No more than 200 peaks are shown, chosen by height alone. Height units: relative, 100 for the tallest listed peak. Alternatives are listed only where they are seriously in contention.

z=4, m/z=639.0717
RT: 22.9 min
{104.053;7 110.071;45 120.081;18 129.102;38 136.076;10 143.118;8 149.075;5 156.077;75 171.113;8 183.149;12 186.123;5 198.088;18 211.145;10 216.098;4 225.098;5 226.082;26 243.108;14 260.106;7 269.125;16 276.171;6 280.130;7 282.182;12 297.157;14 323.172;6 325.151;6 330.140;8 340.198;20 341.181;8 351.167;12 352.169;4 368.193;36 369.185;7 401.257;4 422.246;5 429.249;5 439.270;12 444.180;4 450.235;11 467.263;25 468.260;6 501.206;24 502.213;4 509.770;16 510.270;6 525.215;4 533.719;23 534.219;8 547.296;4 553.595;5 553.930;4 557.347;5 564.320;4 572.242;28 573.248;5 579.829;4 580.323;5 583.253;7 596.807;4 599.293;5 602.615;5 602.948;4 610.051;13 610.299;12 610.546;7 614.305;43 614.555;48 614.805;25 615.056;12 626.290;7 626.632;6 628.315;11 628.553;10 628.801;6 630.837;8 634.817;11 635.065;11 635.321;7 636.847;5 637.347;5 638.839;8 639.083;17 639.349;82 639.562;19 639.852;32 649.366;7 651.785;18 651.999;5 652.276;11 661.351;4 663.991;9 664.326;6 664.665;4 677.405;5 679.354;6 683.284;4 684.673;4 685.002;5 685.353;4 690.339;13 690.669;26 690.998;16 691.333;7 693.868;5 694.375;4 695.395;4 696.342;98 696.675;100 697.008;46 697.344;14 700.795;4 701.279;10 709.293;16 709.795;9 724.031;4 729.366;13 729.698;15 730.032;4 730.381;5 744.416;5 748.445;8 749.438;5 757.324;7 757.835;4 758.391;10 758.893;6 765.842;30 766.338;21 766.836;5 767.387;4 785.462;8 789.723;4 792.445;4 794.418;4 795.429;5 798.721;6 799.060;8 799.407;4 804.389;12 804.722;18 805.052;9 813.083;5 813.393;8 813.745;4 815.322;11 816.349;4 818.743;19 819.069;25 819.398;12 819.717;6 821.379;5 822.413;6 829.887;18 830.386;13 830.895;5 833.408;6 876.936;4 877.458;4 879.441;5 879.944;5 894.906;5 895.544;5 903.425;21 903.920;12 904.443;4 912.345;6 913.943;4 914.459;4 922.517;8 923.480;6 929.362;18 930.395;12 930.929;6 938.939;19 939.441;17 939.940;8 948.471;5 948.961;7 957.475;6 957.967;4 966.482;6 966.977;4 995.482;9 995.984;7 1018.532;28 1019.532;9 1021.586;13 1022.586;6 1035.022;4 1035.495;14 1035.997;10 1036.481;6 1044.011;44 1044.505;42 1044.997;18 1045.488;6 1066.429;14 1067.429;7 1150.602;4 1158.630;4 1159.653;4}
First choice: VAT[Dehydrated]NVPLAFKIDHVHNNEAGNSSH
Confidence: highly likely, 85%
Precursor error: +2.2 ppm | From protein: Copper-binding protein MbnP-like domain-containing protein (Celly_0910, F0RDJ4) | Taxon: Cellulophaga lytica | Order taken from the database: none
Fragment assignments:
156.08  y(1)
243.11  y(2)
330.14  y(3)
444.18  y(4)
501.21  y(5)
572.24  y(6)
701.28  y(7)
815.32  y(8)
929.36  y(9)
1066.43  y(10)
533.72  y(10)(2+)
583.25  y(11)(2+)
651.79  y(12)(2+)
709.29  y(13)(2+)
765.84  y(14)(2+)
829.89  y(15)(2+)
553.60  y(15)(3+)
903.43  y(16)(2+)
602.62  y(16)(3+)
938.94  y(17)(2+)
626.29  y(17)(3+)
995.48  y(18)(2+)
663.99  y(18)(3+)
1044.01  y(19)(2+)
696.34  y(19)(3+)
729.37  y(20)(3+)
767.39  y(21)(3+)
818.74  y(23)(3+)
614.31  y(23)(4+)
171.11  b(2)
368.19  b(4)
467.26  b(5)
564.32  b(6)
677.41  b(7)
748.45  b(8)
744.42  b(14)(2+)
580.32  b(16)(3+)
661.35  b(18)(3+)
225.10  y(2)-H2O
683.28  y(7)-H2O
912.35  y(9)-NH3
525.22  y(10)-NH3(2+)
757.32  y(14)-NH3(2+)
821.38  y(15)-NH3(2+)
894.91  y(16)-NH3(2+)
1035.50  y(19)-NH3(2+)
351.17  b(4)-NH3
450.24  b(5)-NH3
547.30  b(6)-NH3
1018.53  b(19)-NH3(2+)
143.12  a(2)
340.20  a(4)
439.27  a(5)
634.82  precursor-NH3(4+)
183.15  internal PL-CO
198.09  internal T[Dehydrated]N
211.15  internal PL
269.13  internal AT[Dehydrated]N
276.17  internal FK
282.18  internal PLA
297.16  internal T[Dehydrated]NV
429.25  internal PLAF
557.35  internal PLAFK
110.07  imm H
120.08  imm F
352.17  b(4)-NH3+i
502.21  y(5)+i
534.22  y(10)(2+)+i
553.93  y(15)(3+)+i
573.25  y(6)+i
602.95  y(16)(3+)+i
614.56  y(23)(4+)+i
614.81  y(23)(4+)+2i
615.06  y(23)(4+)+3i
635.07  precursor-NH3(4+)+i
635.32  precursor-NH3(4+)+2i
664.33  y(18)(3+)+i
664.67  y(18)(3+)+2i
696.68  y(19)(3+)+i
697.01  y(19)(3+)+2i
697.34  y(19)(3+)+3i
709.80  y(13)(2+)+i
729.70  y(20)(3+)+i
730.03  y(20)(3+)+2i
766.34  y(14)(2+)+i
766.84  y(14)(2+)+2i
830.39  y(15)(2+)+i
830.90  y(15)(2+)+2i
903.92  y(16)(2+)+i
939.44  y(17)(2+)+i
939.94  y(17)(2+)+2i
995.98  y(18)(2+)+i
1036.00  y(19)-NH3(2+)+i
1044.51  y(19)(2+)+i
1067.43  y(10)+i

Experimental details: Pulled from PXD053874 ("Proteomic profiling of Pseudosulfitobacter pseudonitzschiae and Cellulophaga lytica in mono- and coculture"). Species listed for the study: Cellulophaga lytica and Pseudosulfitobacter pseudonitzschiae. Sample details: material: cells from agar colonies; medium: RMAR agar (1.2% agar). Proteolysis: trypsin. MS2 spectra: HCD, acquired on Orbitrap Exploris 480.